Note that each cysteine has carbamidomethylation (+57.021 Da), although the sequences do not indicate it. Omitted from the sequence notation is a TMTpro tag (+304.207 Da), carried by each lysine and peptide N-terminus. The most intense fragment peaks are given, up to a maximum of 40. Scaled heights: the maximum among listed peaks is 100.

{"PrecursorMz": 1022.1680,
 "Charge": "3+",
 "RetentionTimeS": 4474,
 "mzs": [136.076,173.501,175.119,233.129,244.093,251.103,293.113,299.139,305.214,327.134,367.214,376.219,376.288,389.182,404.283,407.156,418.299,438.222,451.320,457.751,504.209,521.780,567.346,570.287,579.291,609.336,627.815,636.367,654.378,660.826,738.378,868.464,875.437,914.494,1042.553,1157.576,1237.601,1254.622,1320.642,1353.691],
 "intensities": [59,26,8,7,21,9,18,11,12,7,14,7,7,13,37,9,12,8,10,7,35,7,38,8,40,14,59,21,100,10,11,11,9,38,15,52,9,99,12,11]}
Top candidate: VYSPYQDYYEVVPPNAHEATYVR
Posterior probability: 99%
Modified residues: only the fixed ones; Formula: C136[13C]7H203N31[15N]2O42; Calculated mass: 3063.4939 Da; Precursor error: -3.8 ppm; Bonds covered: 14 of 22; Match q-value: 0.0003; Protein match: Pleckstrin homology domain-containing family B member 1 (Plekhb1, Q9WU68); Residues: 149-171; Observed mass: 3063.482 Da; Stretches of unproven order: P4-Y5, Y9-V11, P14-A16, A19-V22
Ions assigned: 136.08 (imm Y), 175.12 (y1), 244.09 (internal-QD), 251.10 (internal-YS), 293.11 (internal-YE), 299.14 (internal-YY-CO), 305.21 (whole tag), 327.13 (internal-YY), 376.29 (a1), 389.18 (internal-PYQ), 404.28 (b1), 407.16 (internal-YQD), 438.22 (y7^2), 504.21 (internal-PYQD), 567.35 (b2), 570.29 (y10-H2O^2), 579.29 (y10^2), 609.34 (y5), 627.82 (y11^2), 636.37 (b3-H2O), 654.38 (b3), 738.38 (y6), 875.44 (y7), 914.49 (b5), 1042.55 (b6), 1157.58 (b7), 1237.60 (y11-NH3), 1254.62 (y11), 1320.64 (b8), 1353.69 (y12)

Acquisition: This sample is of Rattus norvegicus origin. Experimental condition: material: whole brain. Digestion of the proteins employed trypsin. Recorded with HCD fragmentation (instrument: Orbitrap Fusion).